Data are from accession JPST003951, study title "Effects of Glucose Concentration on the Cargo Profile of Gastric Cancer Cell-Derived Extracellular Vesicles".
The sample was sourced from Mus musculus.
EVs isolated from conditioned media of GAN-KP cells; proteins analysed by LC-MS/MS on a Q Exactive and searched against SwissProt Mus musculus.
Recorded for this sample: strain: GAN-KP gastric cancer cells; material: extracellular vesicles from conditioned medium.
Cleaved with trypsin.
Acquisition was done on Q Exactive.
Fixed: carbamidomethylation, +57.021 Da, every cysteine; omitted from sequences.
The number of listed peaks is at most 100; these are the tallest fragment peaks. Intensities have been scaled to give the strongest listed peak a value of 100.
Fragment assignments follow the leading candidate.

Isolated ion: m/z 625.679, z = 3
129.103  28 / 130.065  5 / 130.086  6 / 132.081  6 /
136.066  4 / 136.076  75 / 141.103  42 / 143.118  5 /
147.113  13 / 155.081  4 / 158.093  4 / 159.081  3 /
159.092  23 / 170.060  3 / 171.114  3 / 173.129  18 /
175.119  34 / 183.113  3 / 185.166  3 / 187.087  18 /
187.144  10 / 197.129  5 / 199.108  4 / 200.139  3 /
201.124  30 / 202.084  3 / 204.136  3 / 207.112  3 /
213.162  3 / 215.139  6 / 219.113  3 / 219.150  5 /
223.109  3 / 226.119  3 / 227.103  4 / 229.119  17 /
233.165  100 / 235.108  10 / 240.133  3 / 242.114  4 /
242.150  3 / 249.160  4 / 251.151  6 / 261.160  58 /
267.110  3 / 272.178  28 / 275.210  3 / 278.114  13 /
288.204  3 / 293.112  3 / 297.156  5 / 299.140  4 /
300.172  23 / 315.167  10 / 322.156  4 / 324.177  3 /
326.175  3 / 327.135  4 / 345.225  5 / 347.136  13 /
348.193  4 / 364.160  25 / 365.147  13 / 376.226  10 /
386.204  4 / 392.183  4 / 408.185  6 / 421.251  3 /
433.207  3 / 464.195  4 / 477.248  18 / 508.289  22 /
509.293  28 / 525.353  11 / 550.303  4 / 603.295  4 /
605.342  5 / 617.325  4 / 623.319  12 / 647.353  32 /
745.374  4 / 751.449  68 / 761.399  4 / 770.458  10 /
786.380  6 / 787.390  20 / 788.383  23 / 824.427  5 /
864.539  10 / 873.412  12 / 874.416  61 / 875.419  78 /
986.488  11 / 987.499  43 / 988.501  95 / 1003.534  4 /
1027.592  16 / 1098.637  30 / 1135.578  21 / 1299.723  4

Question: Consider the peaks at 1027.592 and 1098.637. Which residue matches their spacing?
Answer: The interval measures 71.045 and matches alanine (A), residue mass 71.037.

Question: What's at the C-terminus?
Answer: The residue is lysine (K).

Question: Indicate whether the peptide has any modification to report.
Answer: No, nothing to report.

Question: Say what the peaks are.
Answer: y1 +K 147.113, y2 +K 275.210, y4 +HI 525.353, y6 +PE 751.449, y6^2 376.226, y7 +I 864.539, y8 +Y 1027.592, y9 +A 1098.637, b2 +LW 300.172, y1-H2O 129.103, y1-NH3 130.086, a2 272.178, internal NSI-H2O 297.156, internal NSI 315.167, internal YNS-H2O 347.136, internal IAY 348.193, internal PEH 364.160, internal YNS 365.147, internal NSIA 386.204, internal WYN 464.195, internal IPEH 477.248, internal EHIK 508.289, internal PEHIK 605.342, imm(Y) 136.076, imm(W) 159.092

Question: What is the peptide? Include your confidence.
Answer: LWYNSIAYIPEHIKK
Confidence: 98%
Also possible: none

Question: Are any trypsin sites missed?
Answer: No cut occurred after K14, so the count is 1.

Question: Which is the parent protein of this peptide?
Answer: Volume-regulated anion channel subunit LRRC8C (Lrrc8c, Q8R502), residues 644 to 658.

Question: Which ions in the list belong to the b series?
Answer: b2.

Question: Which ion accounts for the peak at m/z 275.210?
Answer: m/z 275.210 is labelled y2, which refers to the last 2 residues (KK), charge 1+.